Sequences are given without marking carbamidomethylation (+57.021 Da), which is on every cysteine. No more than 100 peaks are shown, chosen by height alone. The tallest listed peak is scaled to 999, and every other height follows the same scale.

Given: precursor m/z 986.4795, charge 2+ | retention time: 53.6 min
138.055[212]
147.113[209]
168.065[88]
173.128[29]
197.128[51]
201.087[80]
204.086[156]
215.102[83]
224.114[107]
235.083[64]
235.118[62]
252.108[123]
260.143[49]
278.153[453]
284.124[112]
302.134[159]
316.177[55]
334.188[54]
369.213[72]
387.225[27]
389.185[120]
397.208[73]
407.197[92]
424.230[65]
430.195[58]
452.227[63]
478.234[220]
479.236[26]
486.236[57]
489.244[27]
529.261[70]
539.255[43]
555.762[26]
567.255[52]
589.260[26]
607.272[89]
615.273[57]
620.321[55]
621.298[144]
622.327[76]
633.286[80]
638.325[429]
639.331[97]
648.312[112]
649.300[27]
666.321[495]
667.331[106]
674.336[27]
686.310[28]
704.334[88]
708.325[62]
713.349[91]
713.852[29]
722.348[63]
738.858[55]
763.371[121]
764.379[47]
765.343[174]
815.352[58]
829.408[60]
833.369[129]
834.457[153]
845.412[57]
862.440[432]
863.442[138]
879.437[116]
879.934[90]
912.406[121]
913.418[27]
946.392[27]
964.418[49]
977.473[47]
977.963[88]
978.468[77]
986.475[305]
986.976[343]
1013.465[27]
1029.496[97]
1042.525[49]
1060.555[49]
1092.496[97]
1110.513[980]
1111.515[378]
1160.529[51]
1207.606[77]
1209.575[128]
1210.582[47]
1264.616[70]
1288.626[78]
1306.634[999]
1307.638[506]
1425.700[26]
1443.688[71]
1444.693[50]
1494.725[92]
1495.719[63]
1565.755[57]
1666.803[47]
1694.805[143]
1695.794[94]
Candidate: VDSINHPVPTFGTEAEMK
Match probability: 0.99
Not ruled out: -
Calculated monoisotopic mass: 1970.9408 Da | Precursor mass error: +1.9 ppm | Intensity explained: 82% | Bond coverage: 15 of 17 | Protein's organism: Dreissena polymorpha | Precursor neutral mass: 1970.944 Da
Peaks accounted for:
| m/z | ion |
|---|---|
| 147.113 | y1 |
| 197.128 | PV internal |
| 201.087 | EA internal |
| 215.102 | b2 |
| 224.114 | NH-CO internal |
| 235.118 | HP internal |
| 252.108 | NH internal |
| 260.143 | y2-H2O |
| 278.153 | y2 |
| 284.124 | b3-H2O |
| 302.134 | b3 |
| 334.188 | HPV internal |
| 389.185 | y3-H2O |
| 397.208 | b4-H2O |
| 407.197 | y3 |
| 430.195 | DSIN internal |
| 452.227 | SINH internal |
| 478.234 | y4 |
| 479.236 | y4+i |
| 529.261 | b5 |
| 555.762 | y10^2 |
| 589.260 | y5-H2O |
| 607.272 | y5 |
| 633.286 | PTFGTE internal |
| 638.325 | a6 |
| 639.331 | a6+i |
| 648.312 | b6-H2O |
| 649.300 | b6-NH3 |
| 666.321 | b6 |
| 674.336 | b13-H2O^2 |
| 708.325 | y6 |
| 713.349 | y13-H2O^2 |
| 713.852 | y13-H2O^2+i |
| 722.348 | y13^2 |
| 738.858 | b14-H2O^2 |
| 763.371 | b7 |
| 764.379 | b7+i |
| 765.343 | y7 |
| 845.412 | b8-NH3 |
| 862.440 | b8 |
| 863.442 | b8+i |
| 879.437 | y16^2 |
| 879.934 | y16^2+i |
| 912.406 | y8 |
| 913.418 | y8+i |
| 977.473 | parent-H2O^2 |
| 977.963 | parent-NH3^2 |
| 978.468 | parent-NH3^2+i |
| 986.475 | parent^2 |
| 986.976 | parent^2+i |
| 1013.465 | y9 |
| 1042.525 | b10-H2O |
| 1060.555 | b10 |
| 1092.496 | y10-H2O |
| 1110.513 | y10 |
| 1111.515 | y10+i |
| 1207.606 | b11 |
| 1209.575 | y11 |
| 1210.582 | y11+i |
| 1264.616 | b12 |
| 1288.626 | y12-H2O |
| 1306.634 | y12 |
| 1307.638 | y12+i |
| 1425.700 | y13-H2O |
| 1443.688 | y13 |
| 1444.693 | y13+i |
| 1494.725 | b14 |
| 1495.719 | b14+i |
| 1565.755 | b15 |
| 1666.803 | a16 |
| 1694.805 | b16 |

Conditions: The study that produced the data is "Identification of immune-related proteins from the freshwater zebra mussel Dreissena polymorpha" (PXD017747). Sample: Dreissena polymorpha. The protease used was trypsin. Instrument: Q Exactive HF.